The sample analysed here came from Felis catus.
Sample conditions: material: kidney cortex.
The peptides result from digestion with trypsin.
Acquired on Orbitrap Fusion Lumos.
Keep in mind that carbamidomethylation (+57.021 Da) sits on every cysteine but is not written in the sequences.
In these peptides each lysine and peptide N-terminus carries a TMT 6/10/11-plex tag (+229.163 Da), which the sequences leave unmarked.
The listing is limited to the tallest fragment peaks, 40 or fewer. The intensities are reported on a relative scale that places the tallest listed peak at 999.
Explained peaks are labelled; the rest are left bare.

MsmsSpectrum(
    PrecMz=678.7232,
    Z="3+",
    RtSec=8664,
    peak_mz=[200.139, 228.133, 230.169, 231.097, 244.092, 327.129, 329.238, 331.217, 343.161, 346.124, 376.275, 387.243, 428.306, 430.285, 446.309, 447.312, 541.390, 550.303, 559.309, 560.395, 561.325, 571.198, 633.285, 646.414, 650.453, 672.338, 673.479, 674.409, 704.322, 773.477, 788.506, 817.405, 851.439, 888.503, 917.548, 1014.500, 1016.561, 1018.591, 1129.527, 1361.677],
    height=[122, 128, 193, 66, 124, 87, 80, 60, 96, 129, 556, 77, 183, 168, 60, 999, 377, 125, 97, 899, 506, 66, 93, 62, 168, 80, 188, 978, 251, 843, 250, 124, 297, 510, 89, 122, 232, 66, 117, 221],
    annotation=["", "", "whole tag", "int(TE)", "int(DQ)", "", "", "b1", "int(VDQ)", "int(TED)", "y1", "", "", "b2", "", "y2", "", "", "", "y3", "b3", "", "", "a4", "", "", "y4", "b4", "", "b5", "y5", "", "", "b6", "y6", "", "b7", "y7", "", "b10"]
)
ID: TVMLVDQTEDILAK
How sure: very high, 99%
Competing matches: nothing close
Molecular formula: C84[13C]8H158N18[15N]2O28S
Precursor mass error: -0.3 ppm
Matched intensity: 73%
Cleavages seen: 13 of 13
Protein: 3-hydroxyacyl-CoA dehydrogenase (HADH, A0ABI7YAW0)
Location: 58-71
Neutral mass: 2033.148 Da